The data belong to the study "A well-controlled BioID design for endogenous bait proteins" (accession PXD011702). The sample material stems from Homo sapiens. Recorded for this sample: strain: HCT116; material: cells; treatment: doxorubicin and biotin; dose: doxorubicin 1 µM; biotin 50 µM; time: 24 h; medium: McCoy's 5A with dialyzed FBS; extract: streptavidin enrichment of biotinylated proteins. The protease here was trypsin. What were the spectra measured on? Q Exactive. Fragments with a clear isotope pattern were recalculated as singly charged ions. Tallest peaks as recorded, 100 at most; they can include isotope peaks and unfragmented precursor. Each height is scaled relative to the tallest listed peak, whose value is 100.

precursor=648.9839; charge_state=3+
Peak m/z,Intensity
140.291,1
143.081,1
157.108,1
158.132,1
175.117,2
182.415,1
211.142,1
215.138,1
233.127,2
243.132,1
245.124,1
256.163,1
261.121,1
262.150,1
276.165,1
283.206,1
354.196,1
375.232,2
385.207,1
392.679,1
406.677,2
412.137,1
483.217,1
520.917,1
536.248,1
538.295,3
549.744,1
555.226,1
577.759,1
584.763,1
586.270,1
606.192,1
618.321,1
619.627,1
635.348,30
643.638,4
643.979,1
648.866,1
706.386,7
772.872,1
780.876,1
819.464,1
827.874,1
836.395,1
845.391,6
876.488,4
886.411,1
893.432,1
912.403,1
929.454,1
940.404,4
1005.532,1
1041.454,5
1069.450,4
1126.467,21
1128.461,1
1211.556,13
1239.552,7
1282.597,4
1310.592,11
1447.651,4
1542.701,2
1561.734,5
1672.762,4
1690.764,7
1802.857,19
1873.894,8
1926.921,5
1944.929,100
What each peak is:
y1+ +R	175.117
y2+ +S	262.150
y3+ +L	375.232
y4+ +Y	538.295
y5+ +P	635.348
y6+ +A	706.386
y7+ +L	819.464
y8+ +G	876.488
y9+ +E	1005.532
y12+ +FE(ca)Q	1447.651
y13++ +L	780.876
y14++ +E	845.391
y15+ +L	1802.857
y16+ +A	1873.894
b2+ +AA	143.081
b3+ +L	256.163
b4+ +E	385.207
b8+	940.404
b9+ +E	1069.450
b10+ +G	1126.467
b11+ +L	1239.552
b12+ +A	1310.592
y1-H2O+	157.108
y2-NH3+	245.124
y5-NH3+	618.321
a9+	1041.454
a11+	1211.556
a12+	1282.597
prec+	1944.929
internal-LE-CO	215.138
internal-PY-CO	233.127
internal-LE	243.132
internal-PY	261.121
Leading candidate: AALELFEQEGLAPYLSR + a calcium ion in place of two protons (+37.947 Da) (site open) [high]
Observed mass: 1943.930 Da